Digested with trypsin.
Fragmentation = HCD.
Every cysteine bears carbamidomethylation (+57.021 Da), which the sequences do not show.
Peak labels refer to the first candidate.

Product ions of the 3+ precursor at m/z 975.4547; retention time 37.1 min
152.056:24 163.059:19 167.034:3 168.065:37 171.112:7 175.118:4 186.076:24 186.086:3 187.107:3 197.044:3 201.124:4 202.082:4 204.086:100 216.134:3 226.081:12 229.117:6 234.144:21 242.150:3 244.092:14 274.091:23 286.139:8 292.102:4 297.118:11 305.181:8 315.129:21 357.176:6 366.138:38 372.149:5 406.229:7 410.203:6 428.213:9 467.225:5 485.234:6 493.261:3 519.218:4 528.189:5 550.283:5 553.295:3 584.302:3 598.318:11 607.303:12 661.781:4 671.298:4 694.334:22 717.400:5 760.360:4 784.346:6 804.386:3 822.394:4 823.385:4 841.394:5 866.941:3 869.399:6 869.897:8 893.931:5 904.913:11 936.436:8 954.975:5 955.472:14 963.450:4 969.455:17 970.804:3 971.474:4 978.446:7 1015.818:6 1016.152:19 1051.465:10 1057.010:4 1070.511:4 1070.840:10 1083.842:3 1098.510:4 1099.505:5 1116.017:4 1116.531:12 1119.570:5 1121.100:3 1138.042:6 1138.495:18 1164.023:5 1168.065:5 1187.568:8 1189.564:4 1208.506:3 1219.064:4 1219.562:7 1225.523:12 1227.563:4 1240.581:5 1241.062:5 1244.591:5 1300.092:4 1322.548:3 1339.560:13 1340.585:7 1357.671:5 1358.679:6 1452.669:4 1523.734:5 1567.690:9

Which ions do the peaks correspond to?
694.334	y8
234.144	y2
315.129	b3
1138.495	y12
969.455	b9
244.092	b2
1339.560	y14
1225.523	y13
1116.531	b10
226.081	b2-H2O
607.303	y7
297.118	b3-H2O
904.913	y19^2+
598.318	b6
1051.465	y11
428.213	b4
1567.690	y16
869.897	y18^2+ iso1
286.139	int(GLD)
936.436	y10
305.181	y3
1187.568	b11
406.229	y4
171.112	int(LG)
978.446	y20^2+
869.399	y18^2+
357.176	int(LDQ)
1358.679	b13 iso1
229.117	int(LD)
784.346	y16^2+
410.203	b4-H2O
485.234	b5
1244.591	b12
1357.671	b13
372.149	int(DQQ)
550.283	y6
1164.023	y23^2+
841.394	b8
1099.505	b10-NH3
467.225	b5-H2O
1098.510	b10-H2O
202.082	int(NS)
822.394	y9
519.218	int(DQQF)
823.385	b8-H2O
1227.563	b12-NH3
201.124	int(LD-CO)
661.781	y14-NH3^2+
1322.548	y14-NH3
804.386	y9-H2O
216.134	y2-H2O
493.261	y5
186.086	int(NA)
1208.506	y13-NH3
242.150	int(ALG)

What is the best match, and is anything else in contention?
{"ENALGLDQQFAGLDLNSSDNQSGGSTASK": 0.99}

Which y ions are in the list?
y2, y3, y4, y5, y6, y7, y8, y9, y10, y11, y12, y13, y14, y16, y18, y19, y20 and y23.

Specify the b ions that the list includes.
b2, b3, b4, b5, b6, b8, b9, b10, b11, b12 and b13.